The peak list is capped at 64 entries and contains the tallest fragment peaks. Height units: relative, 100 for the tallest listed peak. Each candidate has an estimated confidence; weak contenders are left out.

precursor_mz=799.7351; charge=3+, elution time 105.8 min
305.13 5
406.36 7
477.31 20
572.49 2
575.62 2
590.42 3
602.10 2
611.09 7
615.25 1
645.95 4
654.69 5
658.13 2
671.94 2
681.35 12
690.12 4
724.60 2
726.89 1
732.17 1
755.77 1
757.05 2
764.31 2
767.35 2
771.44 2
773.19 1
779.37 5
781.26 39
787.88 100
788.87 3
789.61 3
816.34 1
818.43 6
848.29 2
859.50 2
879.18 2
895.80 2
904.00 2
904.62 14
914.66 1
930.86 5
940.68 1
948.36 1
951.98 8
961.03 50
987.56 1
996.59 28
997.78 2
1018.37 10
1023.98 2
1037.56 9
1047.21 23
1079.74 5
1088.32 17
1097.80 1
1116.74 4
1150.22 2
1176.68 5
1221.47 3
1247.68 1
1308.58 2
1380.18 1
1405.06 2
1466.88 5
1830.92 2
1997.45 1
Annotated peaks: 305.13: y3, 406.36: y4, 477.31: y5, 575.62: b12^2, 590.42: y6, 645.95: b14-H2O^2, 654.69: b14^2, 681.35: y14^2 or b15-H2O^2, 781.26: b17-H2O^2, 818.43: y8, 904.62: b19^2, 951.98: b20-H2O^2, 961.03: b20^2, 996.59: b21^2, 1018.37: y10, 1037.56: b11, 1047.21: b22^2, 1088.32: b23-H2O^2, 1176.68: y12, 1221.47: b13, 1247.68: y13, 1308.58: b14, 1466.88: b16
Matches:
1. QGSGSNNYASAIASASIDILATTGK: 99%
Modifications: none; Precursor error: +0.6 ppm; Backbone bonds with an ion: 11 of 24; Observed mass: 2396.183 Da; Residues the ladder does not order: Q1-A11, D18-I19, T23-K25

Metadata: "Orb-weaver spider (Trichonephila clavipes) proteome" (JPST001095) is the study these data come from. Sample organism: Trichonephila clavipes. Conditions of this sample: material: dragline silk. The peptides come from proteins digested with trypsin. Data acquired on LTQ Orbitrap. The fragment scans are low resolution (about ±0.5 m/z).